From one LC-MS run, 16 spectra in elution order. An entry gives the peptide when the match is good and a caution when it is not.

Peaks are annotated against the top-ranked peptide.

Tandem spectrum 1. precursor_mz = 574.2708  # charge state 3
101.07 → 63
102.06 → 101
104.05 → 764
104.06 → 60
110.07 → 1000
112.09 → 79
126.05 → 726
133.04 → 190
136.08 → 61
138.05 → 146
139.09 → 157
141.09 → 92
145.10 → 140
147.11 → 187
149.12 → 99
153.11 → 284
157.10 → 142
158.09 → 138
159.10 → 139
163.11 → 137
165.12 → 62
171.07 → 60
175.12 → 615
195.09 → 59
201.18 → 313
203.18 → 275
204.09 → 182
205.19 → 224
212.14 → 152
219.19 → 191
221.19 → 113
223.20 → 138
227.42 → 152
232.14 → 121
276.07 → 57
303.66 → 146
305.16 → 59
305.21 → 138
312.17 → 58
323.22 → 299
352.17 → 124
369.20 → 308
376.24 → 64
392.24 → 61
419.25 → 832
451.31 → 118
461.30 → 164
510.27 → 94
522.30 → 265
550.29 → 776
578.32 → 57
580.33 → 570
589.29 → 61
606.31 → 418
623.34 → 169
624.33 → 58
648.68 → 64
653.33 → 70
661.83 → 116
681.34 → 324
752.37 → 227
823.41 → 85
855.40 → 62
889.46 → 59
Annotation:
m/z 104.05: imm(M)
m/z 110.07: imm(H)
m/z 112.09: imm(R-NH3)
m/z 133.04: imm(C(cam))
m/z 158.09: y1-NH3
m/z 175.12: y1
m/z 195.09: internal-HG
m/z 232.14: y2
m/z 276.07: internal-C[Carbamidomethyl]D
m/z 352.17: y3-NH3
m/z 369.20: y3
m/z 419.25: b1
m/z 522.30: a2
m/z 550.29: b2
m/z 653.33: a3
m/z 681.34: b3
m/z 752.37: b4
m/z 823.41: b5
Peptide candidates:
- [iTRAQ8plex]-NMMAAC[Carbamidomethyl]DPRHGR via the M+1 peak (90%)
Modifications: an iTRAQ 8-plex tag on the N-terminus and carbamidomethylation on C6
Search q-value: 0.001

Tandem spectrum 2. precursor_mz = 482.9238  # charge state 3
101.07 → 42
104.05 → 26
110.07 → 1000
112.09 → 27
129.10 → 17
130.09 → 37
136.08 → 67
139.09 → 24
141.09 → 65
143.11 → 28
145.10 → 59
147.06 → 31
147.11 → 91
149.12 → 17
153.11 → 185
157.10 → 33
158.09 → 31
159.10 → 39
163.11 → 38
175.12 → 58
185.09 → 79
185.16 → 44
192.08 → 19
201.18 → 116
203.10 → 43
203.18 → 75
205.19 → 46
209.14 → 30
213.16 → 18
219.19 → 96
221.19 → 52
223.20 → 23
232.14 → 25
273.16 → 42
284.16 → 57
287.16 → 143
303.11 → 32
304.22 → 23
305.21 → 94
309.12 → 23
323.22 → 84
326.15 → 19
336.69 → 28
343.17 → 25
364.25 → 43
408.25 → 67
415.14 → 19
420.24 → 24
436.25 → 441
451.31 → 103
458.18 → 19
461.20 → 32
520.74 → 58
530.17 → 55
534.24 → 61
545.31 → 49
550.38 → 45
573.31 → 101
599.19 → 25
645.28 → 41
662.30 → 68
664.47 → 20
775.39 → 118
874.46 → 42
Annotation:
m/z 101.07: imm(Q)
m/z 104.05: imm(M)
m/z 110.07: imm(H)
m/z 112.09: imm(R-NH3)
m/z 158.09: y1-NH3
m/z 175.12: y1
m/z 185.16: internal-VL-CO
m/z 213.16: internal-VL
m/z 232.14: y2
m/z 287.16: b2++
m/z 303.11: internal-QC[Propionamide]
m/z 336.69: b3++
m/z 343.17: y3-NH3
m/z 408.25: a1
m/z 436.25: b1
m/z 534.24: y4
m/z 545.31: a2
m/z 573.31: b2
m/z 645.28: y5-NH3
m/z 662.30: y5
m/z 775.39: y6
m/z 874.46: y7
Peptide candidates:
- [iTRAQ8plex]-MHVLQC[Propionamide]QGR (75%)

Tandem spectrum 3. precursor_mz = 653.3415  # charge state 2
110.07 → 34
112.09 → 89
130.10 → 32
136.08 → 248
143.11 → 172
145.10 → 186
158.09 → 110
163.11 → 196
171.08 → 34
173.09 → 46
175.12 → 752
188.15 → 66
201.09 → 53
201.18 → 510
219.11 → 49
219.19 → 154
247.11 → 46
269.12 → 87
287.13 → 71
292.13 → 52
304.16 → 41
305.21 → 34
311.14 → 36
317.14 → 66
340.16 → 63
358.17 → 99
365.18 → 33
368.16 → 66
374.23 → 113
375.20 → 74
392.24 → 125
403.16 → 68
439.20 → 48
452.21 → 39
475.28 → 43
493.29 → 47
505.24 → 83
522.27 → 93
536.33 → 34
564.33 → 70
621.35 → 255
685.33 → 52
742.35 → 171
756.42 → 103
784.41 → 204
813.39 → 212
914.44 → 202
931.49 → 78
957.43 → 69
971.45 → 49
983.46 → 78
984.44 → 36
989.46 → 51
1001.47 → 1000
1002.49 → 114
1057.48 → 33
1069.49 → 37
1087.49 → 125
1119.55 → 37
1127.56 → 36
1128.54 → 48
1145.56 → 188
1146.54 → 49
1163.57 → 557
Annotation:
m/z 112.09: imm(R-NH3)
m/z 136.08: imm(Y)
m/z 158.09: y1-NH3
m/z 175.12: y1
m/z 287.13: y2-NH3
m/z 292.13: internal-AGY
m/z 304.16: y2
m/z 305.21: whole tag
m/z 358.17: y3-NH3
m/z 368.16: internal-GYF
m/z 375.20: y3
m/z 392.24: b1
m/z 439.20: internal-AGYF
m/z 475.28: b2-H2O
m/z 493.29: b2
m/z 505.24: y4-NH3
m/z 522.27: y4
m/z 536.33: a3
m/z 564.33: b3
m/z 621.35: b4
m/z 685.33: y5
m/z 742.35: y6
m/z 756.42: a5
m/z 784.41: b5
m/z 813.39: y7
m/z 914.44: y8
m/z 931.49: b6
Peptide candidates:
- [iTRAQ8plex]-STAGYFAER (75%)

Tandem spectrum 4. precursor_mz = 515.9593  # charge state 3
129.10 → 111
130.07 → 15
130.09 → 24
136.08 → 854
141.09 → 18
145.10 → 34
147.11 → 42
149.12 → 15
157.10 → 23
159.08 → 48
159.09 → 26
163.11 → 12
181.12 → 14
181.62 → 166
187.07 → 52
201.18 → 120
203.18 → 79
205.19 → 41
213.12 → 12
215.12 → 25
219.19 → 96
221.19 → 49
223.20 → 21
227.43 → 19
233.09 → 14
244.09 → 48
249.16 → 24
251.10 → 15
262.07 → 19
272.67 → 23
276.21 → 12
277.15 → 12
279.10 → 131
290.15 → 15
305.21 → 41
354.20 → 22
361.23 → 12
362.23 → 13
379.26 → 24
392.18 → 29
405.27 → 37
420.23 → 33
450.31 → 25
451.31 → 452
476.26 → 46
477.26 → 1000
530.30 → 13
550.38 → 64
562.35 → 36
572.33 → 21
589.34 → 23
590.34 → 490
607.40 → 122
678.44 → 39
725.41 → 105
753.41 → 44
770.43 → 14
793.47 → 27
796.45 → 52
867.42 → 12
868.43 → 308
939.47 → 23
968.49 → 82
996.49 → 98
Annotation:
m/z 129.10: internal-GV-CO
m/z 136.08: imm(Y)
m/z 157.10: internal-GV
m/z 159.08: internal-DA-CO
m/z 187.07: internal-DA
m/z 244.09: internal-DAG
m/z 251.10: internal-YD-CO
m/z 277.15: internal-LY
m/z 279.10: internal-YD
m/z 392.18: internal-LYD
m/z 451.31: y1
m/z 477.26: b1
m/z 550.38: y2
m/z 562.35: a2
m/z 572.33: b2-H2O
m/z 590.34: b2
m/z 607.40: y3
m/z 678.44: y4
m/z 725.41: a3
m/z 753.41: b3
m/z 793.47: y5
m/z 868.43: b4
m/z 939.47: b5
m/z 968.49: a6
m/z 996.49: b6
Peptide candidates:
- [iTRAQ8plex]-D[Carbamidomethyl]LYDAGVK[iTRAQ8plex] (75%)

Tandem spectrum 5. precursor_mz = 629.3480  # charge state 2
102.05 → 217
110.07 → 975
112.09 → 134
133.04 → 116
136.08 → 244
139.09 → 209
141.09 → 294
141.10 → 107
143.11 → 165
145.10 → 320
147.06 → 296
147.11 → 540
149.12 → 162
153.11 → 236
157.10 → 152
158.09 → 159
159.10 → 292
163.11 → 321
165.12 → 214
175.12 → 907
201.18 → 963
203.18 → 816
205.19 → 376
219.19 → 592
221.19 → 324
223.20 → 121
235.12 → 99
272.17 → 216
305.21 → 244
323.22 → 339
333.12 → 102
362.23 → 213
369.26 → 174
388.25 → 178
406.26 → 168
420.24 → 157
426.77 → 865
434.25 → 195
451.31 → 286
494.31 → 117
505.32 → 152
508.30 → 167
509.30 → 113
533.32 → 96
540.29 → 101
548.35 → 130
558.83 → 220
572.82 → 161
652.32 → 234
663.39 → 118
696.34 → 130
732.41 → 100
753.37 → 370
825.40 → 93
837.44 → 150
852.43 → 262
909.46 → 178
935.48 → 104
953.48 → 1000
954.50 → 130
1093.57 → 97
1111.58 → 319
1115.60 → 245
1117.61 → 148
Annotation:
m/z 112.09: imm(R-NH3)
m/z 158.09: y1-NH3
m/z 175.12: y1
m/z 305.21: whole tag
m/z 406.26: b1
m/z 505.32: b2
m/z 652.32: y5
m/z 663.39: b4
m/z 753.37: y6
m/z 837.44: b5
m/z 852.43: y7
Peptide candidates:
- [iTRAQ8plex]-TVTGC[Propionamide]FVR (40%)

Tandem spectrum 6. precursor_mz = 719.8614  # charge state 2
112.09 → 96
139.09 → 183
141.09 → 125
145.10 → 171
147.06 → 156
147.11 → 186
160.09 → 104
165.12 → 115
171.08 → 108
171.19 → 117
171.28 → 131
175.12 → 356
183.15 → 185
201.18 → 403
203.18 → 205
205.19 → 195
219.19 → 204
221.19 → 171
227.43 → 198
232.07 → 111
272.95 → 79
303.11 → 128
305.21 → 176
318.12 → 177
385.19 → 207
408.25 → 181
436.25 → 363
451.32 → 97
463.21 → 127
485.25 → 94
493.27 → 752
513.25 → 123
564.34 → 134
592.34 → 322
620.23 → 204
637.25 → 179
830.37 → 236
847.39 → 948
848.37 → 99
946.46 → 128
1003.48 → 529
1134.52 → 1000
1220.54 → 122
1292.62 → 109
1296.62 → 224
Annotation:
m/z 175.12: y1
m/z 232.07: internal-C[Propionamide]G
m/z 303.11: internal-C[Propionamide]GA
m/z 305.21: whole tag
m/z 318.12: y2-NH3
m/z 385.19: internal-PIC[Propionamide]
m/z 408.25: a1
m/z 436.25: b1
m/z 463.21: y4
m/z 493.27: b2
m/z 513.25: internal-PIC[Propionamide]GA
m/z 564.34: a3
m/z 592.34: b3
m/z 620.23: y5-NH3
m/z 637.25: y5
m/z 830.37: y7-NH3
m/z 847.39: y7
m/z 946.46: y8
m/z 1003.48: y9
Peptide candidates:
- [iTRAQ8plex]-MGVPIC[Propionamide]GAC[Carbamidomethyl]R (90%)
Modifications: an iTRAQ 8-plex tag on the N-terminus, propionamide on C6 and carbamidomethylation on C9
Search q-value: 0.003

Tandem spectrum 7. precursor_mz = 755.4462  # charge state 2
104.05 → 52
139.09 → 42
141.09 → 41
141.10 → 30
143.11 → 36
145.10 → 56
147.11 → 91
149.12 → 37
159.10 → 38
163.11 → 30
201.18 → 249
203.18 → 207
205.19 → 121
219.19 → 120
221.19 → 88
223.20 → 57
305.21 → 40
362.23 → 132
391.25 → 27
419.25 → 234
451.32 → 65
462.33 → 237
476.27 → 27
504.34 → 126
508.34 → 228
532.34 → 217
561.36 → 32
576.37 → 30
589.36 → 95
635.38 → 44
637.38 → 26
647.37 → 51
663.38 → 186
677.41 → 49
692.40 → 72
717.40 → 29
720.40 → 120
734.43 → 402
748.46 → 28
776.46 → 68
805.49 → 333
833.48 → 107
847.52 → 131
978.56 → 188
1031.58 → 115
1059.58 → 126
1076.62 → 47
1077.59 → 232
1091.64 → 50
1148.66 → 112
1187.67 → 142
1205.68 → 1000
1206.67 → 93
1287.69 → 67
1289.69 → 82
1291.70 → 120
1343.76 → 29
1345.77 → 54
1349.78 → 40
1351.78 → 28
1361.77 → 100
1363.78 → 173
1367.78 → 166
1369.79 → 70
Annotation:
m/z 104.05: imm(M)
m/z 305.21: whole tag
m/z 362.23: b1
m/z 391.25: a2
m/z 419.25: b2
m/z 451.32: y1
m/z 504.34: a3
m/z 532.34: b3
m/z 635.38: a4
m/z 637.38: y2
m/z 663.38: b4
m/z 717.40: y3-NH3
m/z 734.43: y3
m/z 748.46: a5
m/z 776.46: b5
m/z 847.52: y4
m/z 978.56: y5
m/z 1031.58: a7
m/z 1059.58: b7
m/z 1091.64: y6
m/z 1148.66: y7
Peptide candidates:
- [iTRAQ8plex]-GGIMLPE[Carbamidomethyl]K[iTRAQ8plex] (90%)
Modifications: an iTRAQ 8-plex tag on the N-terminus, carbamidomethylation on E7 and an iTRAQ 8-plex tag on K8
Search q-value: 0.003
Protein's organism: Capra hircus

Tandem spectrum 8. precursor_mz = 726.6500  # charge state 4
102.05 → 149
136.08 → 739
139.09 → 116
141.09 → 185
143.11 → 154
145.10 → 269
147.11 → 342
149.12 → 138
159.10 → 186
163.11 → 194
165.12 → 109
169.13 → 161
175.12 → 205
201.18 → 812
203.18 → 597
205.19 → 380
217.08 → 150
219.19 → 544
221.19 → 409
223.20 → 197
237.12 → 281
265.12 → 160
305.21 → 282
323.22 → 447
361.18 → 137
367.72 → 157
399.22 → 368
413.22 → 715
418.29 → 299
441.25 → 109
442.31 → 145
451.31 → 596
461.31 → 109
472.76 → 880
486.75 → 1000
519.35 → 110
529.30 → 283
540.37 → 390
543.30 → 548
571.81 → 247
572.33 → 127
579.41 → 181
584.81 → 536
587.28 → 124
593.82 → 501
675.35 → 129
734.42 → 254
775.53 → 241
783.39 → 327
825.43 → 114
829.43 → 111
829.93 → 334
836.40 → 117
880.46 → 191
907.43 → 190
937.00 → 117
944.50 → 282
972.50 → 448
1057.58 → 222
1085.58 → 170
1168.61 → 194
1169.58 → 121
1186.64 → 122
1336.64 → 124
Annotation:
m/z 102.05: imm(E)
m/z 136.08: imm(Y)
m/z 305.21: whole tag
m/z 413.22: b4++
m/z 442.31: y2++
m/z 451.31: y1
m/z 461.31: b1
m/z 486.75: b5++
m/z 540.37: y4++
m/z 543.30: b6++
m/z 584.81: b7-H2O++
m/z 593.82: b7++
m/z 675.35: b8++
m/z 783.39: b10++
m/z 825.43: b4
m/z 944.50: a5
m/z 972.50: b5
m/z 1057.58: a6
m/z 1085.58: b6
m/z 1168.61: b7-H2O
Peptide candidates:
- [iTRAQ8plex]-RGFC[Carbamidomethyl]FITYTDEEPVK[iTRAQ8plex]K[iTRAQ8plex] via the M+1 peak (99%)
Modifications: an iTRAQ 8-plex tag on the N-terminus, carbamidomethylation on C4, an iTRAQ 8-plex tag on K15 and an iTRAQ 8-plex tag on K16
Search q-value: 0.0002
Protein's organism: Capra hircus

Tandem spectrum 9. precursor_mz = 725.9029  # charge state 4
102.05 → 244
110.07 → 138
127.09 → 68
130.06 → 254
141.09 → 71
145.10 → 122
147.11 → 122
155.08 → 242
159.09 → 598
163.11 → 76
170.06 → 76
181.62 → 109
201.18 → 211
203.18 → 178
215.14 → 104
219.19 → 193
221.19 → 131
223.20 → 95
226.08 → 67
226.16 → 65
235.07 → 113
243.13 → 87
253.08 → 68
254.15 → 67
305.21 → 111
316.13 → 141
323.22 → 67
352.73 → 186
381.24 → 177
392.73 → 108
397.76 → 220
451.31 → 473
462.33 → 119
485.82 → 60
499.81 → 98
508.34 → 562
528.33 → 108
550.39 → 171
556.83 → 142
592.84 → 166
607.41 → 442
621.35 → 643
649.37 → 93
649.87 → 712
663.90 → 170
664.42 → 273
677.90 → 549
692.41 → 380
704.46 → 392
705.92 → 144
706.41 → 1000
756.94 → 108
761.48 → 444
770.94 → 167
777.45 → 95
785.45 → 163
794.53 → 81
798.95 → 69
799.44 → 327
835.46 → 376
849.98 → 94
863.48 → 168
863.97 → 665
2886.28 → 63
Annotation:
m/z 102.05: imm(E)
m/z 159.09: imm(W)
m/z 254.15: internal-PGV
m/z 305.21: whole tag
m/z 352.73: y4++
m/z 397.76: b2++
m/z 451.31: y1
m/z 528.33: b4++
m/z 550.39: y2
m/z 592.84: b5++
m/z 607.41: y3
m/z 621.35: b6++
m/z 677.90: b7++
m/z 704.46: y4
m/z 770.94: b8++
m/z 794.53: b2
m/z 835.46: b9++
Peptide candidates:
- [iTRAQ8plex]-K[iTRAQ8plex]GFNEGLWEIE[Carbamidomethyl]NNPGVK[iTRAQ8plex] (25%)
- [iTRAQ8plex]-K[iTRAQ8plex]GFNEGLWE[Carbamidomethyl]IENNPGVK[iTRAQ8plex] (20%)
- [iTRAQ8plex]-K[iTRAQ8plex]GFNE[Carbamidomethyl]GLWEIENNPGVK[iTRAQ8plex] (20%)
The fragments leave the site open.

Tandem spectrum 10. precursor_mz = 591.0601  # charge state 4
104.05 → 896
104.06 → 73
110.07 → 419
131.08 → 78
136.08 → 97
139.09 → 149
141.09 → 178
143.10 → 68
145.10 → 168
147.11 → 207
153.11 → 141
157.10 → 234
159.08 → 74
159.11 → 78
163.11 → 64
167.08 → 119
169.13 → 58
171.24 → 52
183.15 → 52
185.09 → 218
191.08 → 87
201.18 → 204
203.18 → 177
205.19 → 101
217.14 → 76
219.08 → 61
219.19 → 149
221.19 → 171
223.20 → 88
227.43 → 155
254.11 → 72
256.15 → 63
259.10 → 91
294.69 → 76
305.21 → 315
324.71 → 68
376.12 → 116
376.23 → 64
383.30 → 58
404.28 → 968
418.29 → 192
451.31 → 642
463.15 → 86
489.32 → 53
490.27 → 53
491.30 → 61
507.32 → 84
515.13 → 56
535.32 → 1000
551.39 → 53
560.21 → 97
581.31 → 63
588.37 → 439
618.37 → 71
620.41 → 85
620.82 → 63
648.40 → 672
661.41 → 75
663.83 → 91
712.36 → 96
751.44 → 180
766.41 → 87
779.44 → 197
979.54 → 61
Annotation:
m/z 104.05: imm(M)
m/z 110.07: imm(H)
m/z 136.08: imm(Y)
m/z 157.10: internal-SP-CO
m/z 167.08: internal-SP-H2O
m/z 185.09: internal-SP
m/z 294.69: y2++
m/z 305.21: whole tag
m/z 376.12: internal-MED
m/z 376.23: y3++
m/z 404.28: b1
m/z 451.31: y1
m/z 490.27: y5++
m/z 507.32: a2
m/z 535.32: b2
m/z 588.37: y2
m/z 620.41: a3
m/z 648.40: b3
m/z 663.83: y8++
m/z 712.36: y9++
m/z 751.44: y3
m/z 779.44: b4
m/z 979.54: y5
Peptide candidates:
- [iTRAQ8plex]-VMLMASPSMEDLYHK[iTRAQ8plex] via the M+1 peak (99%)
Modifications: an iTRAQ 8-plex tag on the N-terminus and an iTRAQ 8-plex tag on K15
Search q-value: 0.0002

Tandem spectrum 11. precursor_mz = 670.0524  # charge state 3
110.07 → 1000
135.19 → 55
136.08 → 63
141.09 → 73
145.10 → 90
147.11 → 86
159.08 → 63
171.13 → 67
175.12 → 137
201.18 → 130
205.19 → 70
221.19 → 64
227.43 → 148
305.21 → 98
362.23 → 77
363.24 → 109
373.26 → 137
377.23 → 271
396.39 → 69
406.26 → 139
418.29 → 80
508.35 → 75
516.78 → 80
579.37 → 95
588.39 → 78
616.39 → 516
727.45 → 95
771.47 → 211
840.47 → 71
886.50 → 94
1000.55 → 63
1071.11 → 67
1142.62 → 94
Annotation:
m/z 110.07: imm(H)
m/z 175.12: y1
m/z 305.21: whole tag
m/z 373.26: y3
m/z 377.23: b4++
m/z 406.26: b1
m/z 616.39: b3
m/z 771.47: y7
m/z 886.50: y8
m/z 1000.55: y9
m/z 1142.62: y11
Peptide candidates:
- [iTRAQ8plex]-TPLHLAANN[Deamidated]GILDVVR (98%)
Modifications: an iTRAQ 8-plex tag on the N-terminus and deamidation on N9
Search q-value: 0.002
Protein's organism: Capra hircus

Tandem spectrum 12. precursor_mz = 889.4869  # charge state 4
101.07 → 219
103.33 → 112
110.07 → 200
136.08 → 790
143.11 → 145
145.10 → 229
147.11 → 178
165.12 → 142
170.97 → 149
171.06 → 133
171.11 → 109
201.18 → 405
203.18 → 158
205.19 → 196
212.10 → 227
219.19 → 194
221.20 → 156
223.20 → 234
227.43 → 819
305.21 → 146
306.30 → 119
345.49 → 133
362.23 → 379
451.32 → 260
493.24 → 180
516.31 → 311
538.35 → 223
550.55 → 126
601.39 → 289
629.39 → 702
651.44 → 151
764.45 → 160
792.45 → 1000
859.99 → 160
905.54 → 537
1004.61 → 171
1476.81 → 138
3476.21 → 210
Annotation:
m/z 101.07: imm(Q)
m/z 136.08: imm(Y)
m/z 171.11: internal-GL
m/z 212.10: internal-PN
m/z 305.21: whole tag
m/z 362.23: b1
m/z 451.32: y1
m/z 516.31: b3
m/z 538.35: y2
m/z 601.39: a4
m/z 629.39: b4
m/z 651.44: y3
m/z 792.45: b5
m/z 859.99: y9++
m/z 905.54: b6
m/z 1004.61: b7
Peptide candidates:
- [iTRAQ8plex]-GPGLYLVQGPNLYC[Carbamidomethyl]YK[iTRAQ8plex]DVEELSK[iTRAQ8plex] (90%)
Modifications: an iTRAQ 8-plex tag on the N-terminus, carbamidomethylation on C14, an iTRAQ 8-plex tag on K16 and an iTRAQ 8-plex tag on K23
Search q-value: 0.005

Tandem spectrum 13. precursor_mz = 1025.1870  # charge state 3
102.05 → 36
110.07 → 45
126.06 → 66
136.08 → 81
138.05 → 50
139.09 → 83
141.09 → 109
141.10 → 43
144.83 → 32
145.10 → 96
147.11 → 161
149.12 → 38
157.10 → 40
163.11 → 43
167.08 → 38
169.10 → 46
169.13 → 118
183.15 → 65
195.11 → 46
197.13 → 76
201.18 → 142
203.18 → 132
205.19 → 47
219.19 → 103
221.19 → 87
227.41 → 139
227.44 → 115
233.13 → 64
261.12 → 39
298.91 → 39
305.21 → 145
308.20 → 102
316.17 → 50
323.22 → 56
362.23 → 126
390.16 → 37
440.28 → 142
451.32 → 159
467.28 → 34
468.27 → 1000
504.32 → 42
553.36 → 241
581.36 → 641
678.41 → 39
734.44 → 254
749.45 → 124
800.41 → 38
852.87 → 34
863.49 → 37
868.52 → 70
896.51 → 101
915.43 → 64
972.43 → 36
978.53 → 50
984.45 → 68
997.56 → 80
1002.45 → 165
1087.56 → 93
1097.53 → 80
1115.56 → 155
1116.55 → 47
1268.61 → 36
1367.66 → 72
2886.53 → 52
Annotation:
m/z 102.05: imm(E)
m/z 136.08: imm(Y)
m/z 305.21: whole tag
m/z 362.23: b1
m/z 390.16: internal-PYE
m/z 451.32: y1
m/z 504.32: internal-PPIPV
m/z 734.44: y3
m/z 800.41: b5
m/z 863.49: y4
m/z 915.43: b6
m/z 978.53: y5
m/z 984.45: b7-H2O
m/z 1002.45: b7
m/z 1087.56: a8
m/z 1097.53: b8-H2O
m/z 1115.56: b8
m/z 1367.66: y8
Peptide candidates:
- [iTRAQ8plex]-GPPEDDSLPPIPVSPYEDEPWK[iTRAQ8plex] via the M+1 peak (90%)
Modifications: an iTRAQ 8-plex tag on the N-terminus and an iTRAQ 8-plex tag on K22
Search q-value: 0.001

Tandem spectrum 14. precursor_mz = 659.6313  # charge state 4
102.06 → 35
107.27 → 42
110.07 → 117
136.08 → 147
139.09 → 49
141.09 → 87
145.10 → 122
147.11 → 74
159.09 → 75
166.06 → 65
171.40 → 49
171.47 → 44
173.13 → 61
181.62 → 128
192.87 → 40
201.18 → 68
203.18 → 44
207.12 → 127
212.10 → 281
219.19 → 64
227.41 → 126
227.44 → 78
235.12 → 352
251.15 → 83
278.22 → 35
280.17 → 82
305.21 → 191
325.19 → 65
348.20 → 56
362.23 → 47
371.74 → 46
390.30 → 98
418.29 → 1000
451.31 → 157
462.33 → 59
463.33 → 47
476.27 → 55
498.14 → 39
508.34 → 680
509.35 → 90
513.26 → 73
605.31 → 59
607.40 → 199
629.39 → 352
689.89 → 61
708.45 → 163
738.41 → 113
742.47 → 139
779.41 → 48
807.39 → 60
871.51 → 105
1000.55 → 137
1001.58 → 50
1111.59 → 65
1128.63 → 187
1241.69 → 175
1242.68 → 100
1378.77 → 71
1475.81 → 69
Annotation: none
Peptide candidates: not identified

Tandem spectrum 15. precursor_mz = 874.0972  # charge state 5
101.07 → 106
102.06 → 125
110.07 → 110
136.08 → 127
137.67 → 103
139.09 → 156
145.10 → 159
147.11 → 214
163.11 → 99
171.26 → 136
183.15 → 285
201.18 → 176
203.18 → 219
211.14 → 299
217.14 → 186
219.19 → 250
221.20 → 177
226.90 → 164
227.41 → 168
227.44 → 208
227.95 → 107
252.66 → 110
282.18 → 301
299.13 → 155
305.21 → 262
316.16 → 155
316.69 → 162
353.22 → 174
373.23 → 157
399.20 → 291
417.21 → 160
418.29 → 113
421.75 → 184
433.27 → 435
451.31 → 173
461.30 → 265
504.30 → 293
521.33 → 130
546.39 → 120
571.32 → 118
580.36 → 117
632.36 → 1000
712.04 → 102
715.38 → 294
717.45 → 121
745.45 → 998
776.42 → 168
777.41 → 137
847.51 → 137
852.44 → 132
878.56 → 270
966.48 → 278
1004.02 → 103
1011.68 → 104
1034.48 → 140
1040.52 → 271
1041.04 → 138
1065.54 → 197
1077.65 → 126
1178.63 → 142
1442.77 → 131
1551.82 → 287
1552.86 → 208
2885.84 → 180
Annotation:
m/z 101.07: imm(Q)
m/z 102.06: imm(E)
m/z 110.07: imm(H)
m/z 136.08: imm(Y)
m/z 282.18: internal-PLA
m/z 299.13: internal-PSN
m/z 305.21: whole tag
m/z 316.16: internal-PFA
m/z 417.21: internal-PFAT
m/z 433.27: b1
m/z 504.30: b2
m/z 632.36: b3
m/z 715.38: y7
m/z 717.45: a4
m/z 745.45: b4
m/z 776.42: y14++
m/z 852.44: y8
m/z 878.56: b11++
m/z 966.48: y9
m/z 1040.52: y19++
m/z 1065.54: y10
m/z 1077.65: b15-H2O++
m/z 1178.63: y11
m/z 1551.82: y14
Peptide candidates:
- [iTRAQ8plex]-QAQIPLAAIIK[iTRAQ8plex]PFATIPSNETPLYLVNHGETGPVR via the M+2 peak (90%)
Modifications: an iTRAQ 8-plex tag on the N-terminus and an iTRAQ 8-plex tag on K11
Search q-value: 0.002
Protein's organism: Capra hircus

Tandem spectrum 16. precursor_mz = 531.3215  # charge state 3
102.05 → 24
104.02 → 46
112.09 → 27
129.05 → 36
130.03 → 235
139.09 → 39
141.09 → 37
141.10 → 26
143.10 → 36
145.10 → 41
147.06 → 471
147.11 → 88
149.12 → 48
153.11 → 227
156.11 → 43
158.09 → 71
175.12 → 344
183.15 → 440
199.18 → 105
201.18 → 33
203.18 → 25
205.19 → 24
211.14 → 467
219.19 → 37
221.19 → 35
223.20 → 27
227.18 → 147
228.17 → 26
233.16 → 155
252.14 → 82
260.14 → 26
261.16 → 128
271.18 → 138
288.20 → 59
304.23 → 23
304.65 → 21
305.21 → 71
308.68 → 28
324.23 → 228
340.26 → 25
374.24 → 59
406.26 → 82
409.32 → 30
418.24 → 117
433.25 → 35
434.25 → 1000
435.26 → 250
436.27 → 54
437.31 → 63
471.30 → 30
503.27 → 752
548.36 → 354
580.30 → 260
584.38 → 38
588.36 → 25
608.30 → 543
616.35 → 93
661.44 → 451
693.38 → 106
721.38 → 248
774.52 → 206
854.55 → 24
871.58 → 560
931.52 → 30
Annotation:
m/z 102.05: imm(E)
m/z 112.09: imm(R-NH3)
m/z 158.09: y1-NH3
m/z 175.12: y1
m/z 183.15: internal-LP-CO
m/z 199.18: internal-LI-CO
m/z 211.14: internal-LP
m/z 227.18: internal-LI
m/z 233.16: internal-IF-CO
m/z 261.16: internal-IF
m/z 271.18: y2-NH3
m/z 288.20: y2
m/z 324.23: internal-LPL
m/z 340.26: internal-LII
m/z 374.24: internal-IIF
m/z 406.26: a1
m/z 418.24: y3-NH3
m/z 434.25: b1
m/z 435.26: y3
m/z 437.31: internal-LPLI
m/z 548.36: y4
m/z 580.30: a2
m/z 584.38: internal-PLIIF
m/z 608.30: b2
m/z 661.44: y5
m/z 693.38: a3
m/z 721.38: b3
m/z 774.52: y6
m/z 854.55: y7-NH3
m/z 871.58: y7
m/z 931.52: b5
Peptide candidates:
- [iTRAQ8plex]-EC[Propionamide]LPLIIFLR (90%)
Modifications: an iTRAQ 8-plex tag on the N-terminus and propionamide on C2
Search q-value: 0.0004

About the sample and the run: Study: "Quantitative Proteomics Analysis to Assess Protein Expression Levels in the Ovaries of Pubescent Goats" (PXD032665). Material from Capra hircus was analysed. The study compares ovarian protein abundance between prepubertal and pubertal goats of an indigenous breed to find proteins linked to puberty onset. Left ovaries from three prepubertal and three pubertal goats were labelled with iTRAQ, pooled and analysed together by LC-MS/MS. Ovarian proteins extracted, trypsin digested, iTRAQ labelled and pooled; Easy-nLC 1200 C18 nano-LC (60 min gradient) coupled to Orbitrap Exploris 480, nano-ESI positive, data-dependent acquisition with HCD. The sample: strain: Anhui white goat; material: ovary; itraq mix: prepubertal and pubertal ovaries. The digestion used trypsin.